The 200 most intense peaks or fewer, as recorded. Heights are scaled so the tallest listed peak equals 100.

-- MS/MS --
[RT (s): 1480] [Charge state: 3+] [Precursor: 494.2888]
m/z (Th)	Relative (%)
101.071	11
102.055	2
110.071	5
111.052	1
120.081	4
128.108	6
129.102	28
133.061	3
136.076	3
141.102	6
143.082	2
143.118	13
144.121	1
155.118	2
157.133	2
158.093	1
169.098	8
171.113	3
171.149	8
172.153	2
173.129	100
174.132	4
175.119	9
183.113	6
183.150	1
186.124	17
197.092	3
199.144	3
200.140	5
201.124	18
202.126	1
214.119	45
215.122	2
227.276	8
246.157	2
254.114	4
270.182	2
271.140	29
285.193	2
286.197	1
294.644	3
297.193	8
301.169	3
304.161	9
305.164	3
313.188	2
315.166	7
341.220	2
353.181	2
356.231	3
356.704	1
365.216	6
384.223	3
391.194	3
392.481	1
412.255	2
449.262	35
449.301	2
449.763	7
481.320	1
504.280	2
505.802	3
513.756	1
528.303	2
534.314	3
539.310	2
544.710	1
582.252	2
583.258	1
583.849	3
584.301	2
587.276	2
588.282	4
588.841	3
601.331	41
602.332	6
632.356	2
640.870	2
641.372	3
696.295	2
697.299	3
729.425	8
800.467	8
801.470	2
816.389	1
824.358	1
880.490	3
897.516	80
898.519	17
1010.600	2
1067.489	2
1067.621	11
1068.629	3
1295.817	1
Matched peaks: 175.119: y_1 +R, 304.161: y_2 +E, 391.194: y_3 +S, 504.280: y_4 +I, 601.331: y_5 +P, 301.169: y_5^2, 729.425: y_6 +K, 365.216: y_6^2, 800.467: y_7 +A, 897.516: y_8 +P, 449.262: y_8^2, 1010.600: y_9 +I, 505.802: y_9^2, 1067.621: y_10 +G, 534.314: y_10^2, 583.849: y_11^2 +V, 640.870: y_12^2 +N, 201.124: b_2 +TV, 315.166: b_3 +N, 158.093: y_1-NH3, 584.301: y_5-NH3, 356.704: y_6-NH3^2, 880.490: y_8-NH3, 632.356: y_12-NH3^2, 183.113: b_2-H2O, 173.129: a_2, 141.102: int PA-CO, 143.118: int GI-CO, 169.098: int PA, 171.113: int GI, 186.124: int VN-CO, 200.140: int AK, 214.119: int VN, 270.182: int VGI, 271.140: int NVG, 297.193: int PAK, 313.188: int VNV, 384.223: int NVGI, 102.055: immonium E, 144.121: int GI-CO isotope, 174.132: a_2 isotope, 202.126: b_2 isotope, 215.122: int VN isotope, 305.164: y_2 isotope, 449.763: y_8^2 isotope, 602.332: y_5 isotope, 641.372: y_12^2 isotope, 801.470: y_7 isotope, 898.519: y_8 isotope, 1068.629: y_10 isotope
Proposed peptide: TVNVGIPAKPISER, probability 99%
PTMs: none | Formula: C65H113N19O20 | Calculated mass: 1479.8409 Da | Intensity explained: 79% | Bond coverage: 12 of 13 | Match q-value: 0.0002 | Cleavage: one end was not made by the enzyme | Order not shown by the fragments: T1-V2

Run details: Digestion: trypsin. Fragmentation was done with HCD.